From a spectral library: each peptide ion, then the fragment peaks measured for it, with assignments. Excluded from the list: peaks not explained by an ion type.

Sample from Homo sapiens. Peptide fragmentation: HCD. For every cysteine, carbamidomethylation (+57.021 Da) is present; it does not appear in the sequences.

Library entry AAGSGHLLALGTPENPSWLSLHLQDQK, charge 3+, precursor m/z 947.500
	968.522|1000 <y_8>
	341.148|859 <internal PEN>
	1049.579|842 <b_12>
	896.462|830 <y_15++>
	768.407|811 <y_6>
	778.426|689 <b_9>
	726.390|669 <y_12++>
	1081.605|642 <y_9>
	707.389|638 <b_8>
	891.505|603 <b_10>
	1451.778|572 <y_12>
	594.306|542 <b_7>
	275.173|449 <y_2>
	1031.565|407 <b_12-H2O>
	129.103|397 <y_1-H2O>
	631.345|368 <y_5>
	258.147|351 <y_2-NH3>
	1267.689|342 <y_10>
	518.259|332 <y_4>
	881.489|306 <y_7>
	227.104|289 <internal PE>
	1389.736|281 <b_15>
	257.163|277 <y_2-H2O>
	159.093|271 <immonium W>
	147.113|261 <y_1>
	566.309|257 <a_7>
	1354.730|257 <y_11>
	975.490|255 <y_17++>
	1067.551|230 <y_19++>
	783.407|230 <y_13++>
	390.201|229 <y_3>
	481.216|224 <b_6>
	110.072|216 <immonium H>
Conf.: confident, 99%